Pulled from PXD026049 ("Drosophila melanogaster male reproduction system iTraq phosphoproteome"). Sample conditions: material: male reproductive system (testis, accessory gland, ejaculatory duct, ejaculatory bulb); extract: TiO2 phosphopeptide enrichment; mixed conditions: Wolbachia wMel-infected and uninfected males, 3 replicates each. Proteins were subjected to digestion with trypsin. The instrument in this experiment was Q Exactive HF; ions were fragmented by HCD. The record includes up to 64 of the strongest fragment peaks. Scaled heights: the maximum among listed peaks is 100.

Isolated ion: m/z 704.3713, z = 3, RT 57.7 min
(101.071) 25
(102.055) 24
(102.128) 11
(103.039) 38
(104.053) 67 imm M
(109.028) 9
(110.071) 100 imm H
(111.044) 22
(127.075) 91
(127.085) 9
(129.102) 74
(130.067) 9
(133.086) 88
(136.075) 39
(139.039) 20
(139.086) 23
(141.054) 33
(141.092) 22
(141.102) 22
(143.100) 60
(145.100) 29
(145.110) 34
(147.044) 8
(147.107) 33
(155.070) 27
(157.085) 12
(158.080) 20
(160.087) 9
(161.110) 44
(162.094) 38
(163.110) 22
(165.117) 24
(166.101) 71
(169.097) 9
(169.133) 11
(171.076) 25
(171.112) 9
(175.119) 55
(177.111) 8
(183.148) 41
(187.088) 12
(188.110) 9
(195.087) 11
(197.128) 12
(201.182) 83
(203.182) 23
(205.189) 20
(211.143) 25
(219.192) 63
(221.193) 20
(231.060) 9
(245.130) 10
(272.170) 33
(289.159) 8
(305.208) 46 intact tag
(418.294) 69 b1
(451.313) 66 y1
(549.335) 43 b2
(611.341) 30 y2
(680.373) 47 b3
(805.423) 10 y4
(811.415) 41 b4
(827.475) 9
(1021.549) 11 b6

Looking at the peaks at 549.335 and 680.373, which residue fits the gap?
The gap comes to 131.038. The residue that fits is methionine (M), residue mass 131.040.

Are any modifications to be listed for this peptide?
Yes, it bears an iTRAQ 8-plex tag on the N-terminus, carbamidomethylation on C12 and an iTRAQ 8-plex tag on K13.

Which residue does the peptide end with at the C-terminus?
Lysine, i.e. K.

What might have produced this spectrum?
[iTRAQ8plex]-IMMMPLLGDGHC[Carbamidomethyl]K[iTRAQ8plex]
Confidence: 0.99
Not ruled out: none

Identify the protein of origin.
AT18312p (CG10407-RA, C1C588), residues 169 to 181; it is shared, with other genes numbering 1.